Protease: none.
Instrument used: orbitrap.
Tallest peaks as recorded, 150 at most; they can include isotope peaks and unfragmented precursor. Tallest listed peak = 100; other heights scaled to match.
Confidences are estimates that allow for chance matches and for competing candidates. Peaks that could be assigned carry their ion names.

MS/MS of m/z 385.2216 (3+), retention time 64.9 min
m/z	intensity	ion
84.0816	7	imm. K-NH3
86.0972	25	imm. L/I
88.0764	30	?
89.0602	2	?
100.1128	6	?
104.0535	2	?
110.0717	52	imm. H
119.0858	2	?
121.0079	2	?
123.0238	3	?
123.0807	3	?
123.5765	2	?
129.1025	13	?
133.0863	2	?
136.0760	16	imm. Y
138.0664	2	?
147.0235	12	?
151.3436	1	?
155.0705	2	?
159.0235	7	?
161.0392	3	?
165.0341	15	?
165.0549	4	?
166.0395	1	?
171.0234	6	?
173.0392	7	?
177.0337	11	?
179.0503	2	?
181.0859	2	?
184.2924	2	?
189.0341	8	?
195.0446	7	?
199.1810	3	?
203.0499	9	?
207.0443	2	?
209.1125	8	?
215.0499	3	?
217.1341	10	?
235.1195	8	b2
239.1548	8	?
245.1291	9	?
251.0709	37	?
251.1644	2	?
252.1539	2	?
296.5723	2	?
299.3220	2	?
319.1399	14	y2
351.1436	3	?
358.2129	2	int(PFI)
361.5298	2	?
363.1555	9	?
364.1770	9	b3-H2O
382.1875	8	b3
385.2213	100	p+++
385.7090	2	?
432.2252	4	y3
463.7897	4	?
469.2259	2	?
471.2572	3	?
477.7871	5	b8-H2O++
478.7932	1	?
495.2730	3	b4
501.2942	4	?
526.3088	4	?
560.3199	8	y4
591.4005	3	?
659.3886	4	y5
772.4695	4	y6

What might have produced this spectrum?
HPFIVKLHY [99%]

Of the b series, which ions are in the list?
b2, b3 and b4.

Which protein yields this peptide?
Ribosomal protein S6 kinase alpha-6 (RPS6KA6, Q9UK32), residues 132 to 140; number of other genes with the same peptide: 2.

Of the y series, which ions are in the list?
y2, y3, y4, y5 and y6.

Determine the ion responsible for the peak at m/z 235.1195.
That peak, m/z 235.1195, is b2: the first 2 residues (HP), charge 1+.